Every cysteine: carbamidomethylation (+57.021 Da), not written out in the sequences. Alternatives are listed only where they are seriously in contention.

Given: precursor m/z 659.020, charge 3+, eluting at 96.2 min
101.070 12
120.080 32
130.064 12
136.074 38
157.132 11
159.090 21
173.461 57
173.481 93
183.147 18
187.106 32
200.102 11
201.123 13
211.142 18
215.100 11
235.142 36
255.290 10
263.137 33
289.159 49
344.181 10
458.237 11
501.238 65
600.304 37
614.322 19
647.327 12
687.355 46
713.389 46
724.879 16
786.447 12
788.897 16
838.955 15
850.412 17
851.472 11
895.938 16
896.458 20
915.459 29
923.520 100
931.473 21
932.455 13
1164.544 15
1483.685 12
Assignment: VYIGSFWAQPLLVPDNR 90%
Chemical formula: C94H139N23O24
Explained intensity: 48%
Order not shown by the fragments: V1-Y2, I3-Q9, P10-L11, P14-D15, N16-R17
Marked peaks: 289.159 y(2), 501.238 y(4), 600.304 y(5), 713.389 y(6), 923.520 y(8), 263.137 b(2), 235.142 a(2), 183.147 PL-CO internal, 200.102 AQ internal, 211.142 PL internal, 101.070 immonium Q, 120.080 immonium F, 136.074 immonium Y, 159.090 immonium W

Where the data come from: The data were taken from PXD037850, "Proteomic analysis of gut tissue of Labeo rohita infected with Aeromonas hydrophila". Source species: Labeo rohita. Protease used: trypsin. Fragmentation by HCD; spectra measured on Orbitrap Fusion.